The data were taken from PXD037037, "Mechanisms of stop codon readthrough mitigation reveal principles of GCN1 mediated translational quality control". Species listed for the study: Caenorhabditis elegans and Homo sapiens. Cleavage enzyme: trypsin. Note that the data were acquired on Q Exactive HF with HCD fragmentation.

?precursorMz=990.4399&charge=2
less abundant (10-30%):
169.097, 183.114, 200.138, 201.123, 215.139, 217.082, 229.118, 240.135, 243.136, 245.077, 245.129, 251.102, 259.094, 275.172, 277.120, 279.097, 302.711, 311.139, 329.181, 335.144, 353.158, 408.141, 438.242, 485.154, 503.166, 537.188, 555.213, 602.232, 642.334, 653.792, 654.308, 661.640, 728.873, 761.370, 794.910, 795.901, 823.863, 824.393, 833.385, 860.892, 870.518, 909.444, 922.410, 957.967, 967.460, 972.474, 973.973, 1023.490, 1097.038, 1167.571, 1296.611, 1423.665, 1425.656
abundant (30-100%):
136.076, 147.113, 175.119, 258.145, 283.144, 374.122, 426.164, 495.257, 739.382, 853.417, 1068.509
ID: FYDEEEVTNNPFGYQK
P(correct): 99%
Mods: none; Mass error: +3.4 ppm; Bonds covered: 14 of 15; Protein match: Helicase ATP-binding domain-containing protein (drh-3, Q93413); Residues: 171-186; Species: Caenorhabditis elegans
Fragment matches: y1 147.113, y2 275.172, y3 438.242, y4 495.257, y5 642.334, y6 739.382, y7 853.417, y8 967.460, y9 1068.509, y10 1167.571, y11 1296.611, y12 1425.656, b2 311.139, b3 426.164, b4 555.213, y2-NH3 258.145, b4-H2O 537.188, a2 283.144, internal-VT-H2O 183.114, internal-VT 201.123, internal-DE-CO 217.082, internal-EV 229.118, internal-DE 245.077, internal-PF 245.129, internal-YD-CO 251.102, internal-EE 259.094, internal-YD 279.097, internal-DEE 374.122, internal-YDE 408.141, internal-DEEE 503.166, Imm-Y 136.076